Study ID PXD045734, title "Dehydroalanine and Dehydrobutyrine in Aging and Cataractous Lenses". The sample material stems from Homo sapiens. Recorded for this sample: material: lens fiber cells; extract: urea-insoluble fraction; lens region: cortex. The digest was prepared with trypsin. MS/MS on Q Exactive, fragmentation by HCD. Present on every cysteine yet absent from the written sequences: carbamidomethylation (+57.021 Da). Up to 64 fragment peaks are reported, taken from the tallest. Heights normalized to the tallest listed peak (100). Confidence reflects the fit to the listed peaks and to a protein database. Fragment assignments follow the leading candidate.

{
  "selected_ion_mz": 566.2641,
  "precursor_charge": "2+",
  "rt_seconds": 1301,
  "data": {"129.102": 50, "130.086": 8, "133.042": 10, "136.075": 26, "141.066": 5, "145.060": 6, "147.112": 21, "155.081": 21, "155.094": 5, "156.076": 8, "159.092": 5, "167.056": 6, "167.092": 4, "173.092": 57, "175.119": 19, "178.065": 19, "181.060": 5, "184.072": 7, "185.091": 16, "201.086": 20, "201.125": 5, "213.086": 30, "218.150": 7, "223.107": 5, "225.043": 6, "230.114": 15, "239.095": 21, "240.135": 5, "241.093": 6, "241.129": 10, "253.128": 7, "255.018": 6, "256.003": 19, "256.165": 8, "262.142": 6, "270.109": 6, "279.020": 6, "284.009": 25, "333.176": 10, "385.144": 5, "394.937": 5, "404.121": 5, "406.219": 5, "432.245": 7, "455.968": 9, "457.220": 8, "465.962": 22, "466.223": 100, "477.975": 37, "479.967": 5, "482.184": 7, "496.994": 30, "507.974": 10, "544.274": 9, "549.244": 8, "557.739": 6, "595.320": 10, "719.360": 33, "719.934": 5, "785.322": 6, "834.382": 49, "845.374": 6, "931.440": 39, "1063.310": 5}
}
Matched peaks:
129.102 y1-H2O+
130.086 y1-NH3+
147.112 y1+
173.092 a2+
201.086 b2+
262.142 y2+
270.109 internal-PDG
333.176 y3+
432.245 y4+
457.220 y9-H2O++
466.223 y9++
557.739 p-NH3++
719.360 y7+
834.382 y8+
931.440 y9+
Shortlist: {"AEPDGTEVADK": "confident"}
Modified residues: none | Formula: C46H74N12O21 | Calculated mass: 1130.5091 Da | Error: +4.0 ppm | Backbone bonds with an ion: 7 of 10 | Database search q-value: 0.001 | Stretches of unproven order: A1-E2, G5-E7